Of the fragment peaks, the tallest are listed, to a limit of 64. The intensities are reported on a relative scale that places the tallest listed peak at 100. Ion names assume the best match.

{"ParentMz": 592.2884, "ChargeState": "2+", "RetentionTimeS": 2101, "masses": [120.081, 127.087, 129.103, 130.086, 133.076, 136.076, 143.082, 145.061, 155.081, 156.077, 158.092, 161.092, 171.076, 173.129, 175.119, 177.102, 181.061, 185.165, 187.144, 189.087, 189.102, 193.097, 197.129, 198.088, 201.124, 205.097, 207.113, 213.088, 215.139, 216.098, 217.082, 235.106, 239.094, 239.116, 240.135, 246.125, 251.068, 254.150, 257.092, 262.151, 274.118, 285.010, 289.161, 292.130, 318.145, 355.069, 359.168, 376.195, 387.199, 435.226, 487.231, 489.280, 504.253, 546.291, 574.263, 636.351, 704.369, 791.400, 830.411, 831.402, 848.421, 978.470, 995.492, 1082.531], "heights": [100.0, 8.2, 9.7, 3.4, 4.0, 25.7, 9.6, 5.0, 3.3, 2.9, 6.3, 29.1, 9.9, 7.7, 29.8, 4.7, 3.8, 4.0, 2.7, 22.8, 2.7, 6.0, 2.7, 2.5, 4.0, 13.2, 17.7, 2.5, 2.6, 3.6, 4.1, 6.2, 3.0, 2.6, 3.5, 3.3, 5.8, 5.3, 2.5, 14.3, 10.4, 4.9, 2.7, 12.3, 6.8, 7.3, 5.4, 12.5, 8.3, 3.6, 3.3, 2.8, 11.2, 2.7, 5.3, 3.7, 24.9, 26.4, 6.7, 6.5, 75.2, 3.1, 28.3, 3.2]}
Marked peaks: 175.119 is y1, 262.151 is y2, 376.195 is y3, 504.253 is y4, 704.369 is y6, 791.400 is y7, 848.421 is y8, 995.492 is y9, 1082.531 is y10, 189.087 is b2, 158.092 is y1-NH3, 359.168 is y3-NH3, 487.231 is y4-NH3, 574.263 is y5-NH3, 387.199 is y7-H2O++, 830.411 is y8-H2O, 831.402 is y8-NH3, 978.470 is y9-NH3, 171.076 is b2-H2O, 318.145 is b3-H2O, 161.092 is a2, 145.061 is GS internal, 173.129 is SL-CO internal, 177.102 is FG-CO internal, 198.088 is SQ-H2O internal, 201.124 is SL internal, 205.097 is FG internal, 207.113 is SF-CO internal, 216.098 is SQ internal, 235.106 is SF internal, 274.118 is SFG-H2O internal, 292.130 is SFG internal, 120.081 is Imm-F
Possible peptides:
1. TSFGSLSQNSR	0.99
Modifications: none; Error: -0.6 ppm; Cleavages seen: 9 of 10; Protein match: Calponin-homology (CH) domain-containing protein (PTSG_01042, F2TY83); Residues: 788-798; Protein's organism: Salpingoeca rosetta; Neutral mass: 1182.562 Da

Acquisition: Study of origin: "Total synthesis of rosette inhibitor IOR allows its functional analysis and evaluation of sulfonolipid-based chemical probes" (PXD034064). The digestion used trypsin.